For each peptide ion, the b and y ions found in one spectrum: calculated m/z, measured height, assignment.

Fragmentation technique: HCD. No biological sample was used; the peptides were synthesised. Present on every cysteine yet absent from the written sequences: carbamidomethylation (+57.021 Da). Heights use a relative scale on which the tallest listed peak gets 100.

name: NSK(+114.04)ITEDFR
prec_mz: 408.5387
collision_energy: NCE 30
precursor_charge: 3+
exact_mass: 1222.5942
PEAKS
175.119 15.0 y1
202.082 9.0 b2
219.111 2.0 y3²⁺
222.614 3.0 b3²⁺
322.187 100.0 y2
334.156 4.0 y5²⁺
437.214 38.0 y3
444.220 16.0 b3
511.767 2.0 y7²⁺
555.283 1.0 y8²⁺
557.304 3.0 b4
566.257 36.0 y4
667.305 54.0 y5
780.389 17.0 y6

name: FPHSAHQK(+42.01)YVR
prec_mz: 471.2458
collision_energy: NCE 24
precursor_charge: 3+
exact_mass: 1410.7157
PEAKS
175.119 4.9 y1
245.128 13.6 b2
274.187 1.2 y2
339.161 3.7 b6²⁺
368.211 8.6 y5²⁺
382.187 2.5 b3
403.191 2.5 b7²⁺
436.741 4.9 y6²⁺
437.251 8.6 y3
472.259 3.7 y7²⁺
488.243 1.2 b8²⁺
515.775 19.8 y8²⁺
584.305 100.0 y9²⁺
607.356 6.2 y4
632.831 18.5 y10²⁺
677.315 3.7 b6
735.415 7.4 y5
872.474 1.2 y6
943.511 1.2 y7
1030.543 2.5 y8

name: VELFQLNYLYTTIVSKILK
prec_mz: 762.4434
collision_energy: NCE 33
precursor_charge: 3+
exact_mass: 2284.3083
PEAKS
147.113 13.0 y1
187.144 2.0 y3²⁺
229.118 100.0 b2
260.197 10.0 y2
342.202 24.0 b3
373.281 7.0 y3
489.271 7.0 b4
501.376 4.0 y4
501.832 2.0 y9²⁺
588.408 16.0 y5
617.329 2.0 b5
639.905 5.0 y11²⁺
687.476 20.0 y6
721.437 5.0 y12²⁺
730.413 8.0 b6
778.458 9.0 y13²⁺
800.560 13.0 y7
835.000 10.0 y14²⁺
844.456 2.0 b7
899.030 7.0 y15²⁺
901.608 16.0 y8
972.564 7.0 y16²⁺
1002.656 29.0 y9
1007.520 5.0 b8
1029.106 5.0 y17²⁺
1120.604 6.0 b9
1165.719 38.0 y10
1278.803 16.0 y11
1441.866 6.0 y12
1555.909 8.0 y13

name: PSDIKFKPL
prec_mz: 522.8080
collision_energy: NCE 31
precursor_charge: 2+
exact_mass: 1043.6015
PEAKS
132.102 5.0 y1
185.092 12.0 b2
229.155 100.0 y2
300.119 41.0 b3
316.710 2.0 y5²⁺
357.250 11.0 y3
373.252 4.0 y6²⁺
408.734 5.0 b7²⁺
413.203 17.0 b4
430.766 6.0 y7²⁺
457.261 8.0 b8²⁺
474.282 19.0 y8²⁺
504.318 8.0 y4
541.298 13.0 b5
632.413 17.0 y5
688.366 19.0 b6
745.497 7.0 y6
816.461 19.0 b7
860.524 11.0 y7
947.556 19.0 y8

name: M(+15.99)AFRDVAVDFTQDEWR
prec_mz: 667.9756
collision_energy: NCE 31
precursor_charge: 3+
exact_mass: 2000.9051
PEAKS
175.119 24.0 y1
219.080 5.0 b2
319.142 14.0 b5²⁺
361.198 46.0 y2
366.148 2.0 b3
367.167 3.0 y5²⁺
368.676 21.0 b6²⁺
404.195 28.0 b7²⁺
417.691 5.0 y6²⁺
453.729 5.0 b8²⁺
490.241 33.0 y3
511.242 16.0 b9²⁺
605.268 57.0 y4
635.300 5.0 b11²⁺
637.276 15.0 b5
699.330 1.0 b12²⁺
733.326 66.0 y5
736.345 35.0 b6
807.382 100.0 b7
834.374 77.0 y6
892.424 4.0 y14²⁺
906.450 28.0 b8
981.442 41.0 y7
1021.477 55.0 b9
1096.469 53.0 y8
1168.546 5.0 b10
1195.538 9.0 y9
1266.575 2.0 y10
1269.593 2.0 b11

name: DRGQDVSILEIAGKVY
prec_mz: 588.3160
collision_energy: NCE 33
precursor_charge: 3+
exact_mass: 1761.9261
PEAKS
182.081 90.2 y1
269.155 4.9 y5²⁺
272.135 1.6 b2
281.150 21.3 y2
286.625 3.3 b5²⁺
325.697 6.6 y6²⁺
336.159 24.6 b6²⁺
379.675 19.7 b7²⁺
409.245 11.5 y3
436.217 11.5 b8²⁺
457.215 6.6 b4
466.266 60.6 y4
492.759 19.7 b9²⁺
537.303 59.0 y5
557.280 19.7 b10²⁺
572.242 36.1 b5
613.822 3.3 b11²⁺
649.341 6.6 b12²⁺
650.387 39.4 y6
671.311 22.9 b6
758.343 68.8 b7
779.430 31.2 y7
791.433 32.8 b15²⁺
871.427 100.0 b8
892.514 13.1 y8
984.511 22.9 b9
1005.598 1.6 y9
1113.553 45.9 b10
1226.638 4.9 b11
1297.675 6.6 b12
1354.696 4.9 b13

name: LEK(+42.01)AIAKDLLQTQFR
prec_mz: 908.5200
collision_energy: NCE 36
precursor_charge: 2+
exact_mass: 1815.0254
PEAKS
175.119 15.0 y1
243.134 16.0 b2
413.239 75.0 b3
484.277 37.0 b4
551.294 10.0 y4
679.352 15.0 y5
792.436 17.0 y6
905.520 44.0 y7
1020.547 65.0 y8
1148.642 47.0 y9
1219.679 100.0 y10
1332.763 46.0 y11
1403.801 30.0 y12

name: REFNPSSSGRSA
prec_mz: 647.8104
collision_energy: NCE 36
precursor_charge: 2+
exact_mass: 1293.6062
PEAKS
177.087 34.4 y2
286.151 18.8 b2
333.188 3.1 y3
366.177 3.1 b6²⁺
374.683 9.4 y8²⁺
390.210 12.5 y4
433.219 12.5 b3
477.242 9.4 y5
547.262 100.0 b4
559.771 81.2 b10²⁺
564.274 9.4 y6
603.286 18.8 b11²⁺
651.306 15.6 y7
731.347 40.6 b6
748.358 93.8 y8
818.379 25.0 b7
862.401 31.2 y9
905.411 21.9 b8
962.433 34.4 b9
1009.470 59.4 y10
1138.512 40.6 y11

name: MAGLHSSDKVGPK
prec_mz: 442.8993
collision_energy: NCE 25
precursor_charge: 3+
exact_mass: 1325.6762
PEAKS
203.085 7.0 b2
301.187 2.0 y3
400.255 1.0 y4
409.224 2.0 y8²⁺
477.754 13.0 y9²⁺
528.350 2.0 y5
534.296 2.0 y10²⁺
562.807 48.0 y11²⁺
598.325 100.0 y12²⁺
730.409 3.0 y7
817.441 7.0 y8

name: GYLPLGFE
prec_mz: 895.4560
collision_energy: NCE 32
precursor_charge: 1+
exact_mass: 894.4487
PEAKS
148.060 10.0 y1
221.092 13.0 b2
295.129 6.0 y2
334.176 12.0 b3
352.150 13.0 y3
431.229 10.0 b4
465.234 9.0 y4
562.287 100.0 y5
675.371 11.0 y6

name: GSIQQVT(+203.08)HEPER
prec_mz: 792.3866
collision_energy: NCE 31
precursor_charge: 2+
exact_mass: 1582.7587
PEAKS
175.119 14.0 y1
386.203 18.0 b4
401.214 100.0 y3
530.257 64.0 y4
667.316 65.0 y5
971.443 41.0 y6
1070.511 16.0 y7
1198.570 39.0 y8

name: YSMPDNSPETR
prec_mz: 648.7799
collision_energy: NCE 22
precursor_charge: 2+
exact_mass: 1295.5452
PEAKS
175.119 1.0 y1
251.103 16.0 b2
276.167 4.0 y2
382.143 5.0 b3
458.212 66.0 y8²⁺
502.262 8.0 y4
523.732 56.0 y9²⁺
567.248 1.0 y10²⁺
589.294 6.0 y5
703.337 4.0 y6
708.266 1.0 b6
795.298 2.0 b7
818.364 5.0 y7
915.417 100.0 y8
1021.393 1.0 b9
1046.457 7.0 y9
1133.489 3.0 y10

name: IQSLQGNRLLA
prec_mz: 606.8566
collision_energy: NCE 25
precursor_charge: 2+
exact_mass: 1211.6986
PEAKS
203.139 33.0 y2
242.150 22.0 b2
316.223 4.0 y3
329.182 42.0 b3
386.227 8.0 y7²⁺
442.266 23.0 b4
442.769 5.0 y8²⁺
449.249 64.0 b8²⁺
472.324 8.0 y4
486.285 11.0 y9²⁺
505.791 76.0 b9²⁺
562.333 64.0 b10²⁺
570.325 17.0 b5
586.367 11.0 y5
627.346 4.0 b6
643.389 100.0 y6
771.447 98.0 y7
884.531 38.0 y8
897.490 21.0 b8
971.563 65.0 y9
1010.574 49.0 b9

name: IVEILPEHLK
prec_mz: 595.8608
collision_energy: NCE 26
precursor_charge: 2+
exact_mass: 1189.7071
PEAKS
147.113 4.0 y1
213.160 54.0 b2
260.197 3.0 y2
312.179 2.0 y5²⁺
342.202 44.0 b3
368.721 2.0 y6²⁺
397.256 4.0 y3
425.263 2.0 y7²⁺
455.286 28.0 b4
489.785 15.0 y8²⁺
526.298 2.0 y4
539.319 19.0 y9²⁺
568.370 8.0 b5
623.351 83.0 y5
736.435 43.0 y6
849.519 34.0 y7
931.525 1.0 b8
978.562 100.0 y8
1044.609 2.0 b9
1077.630 9.0 y9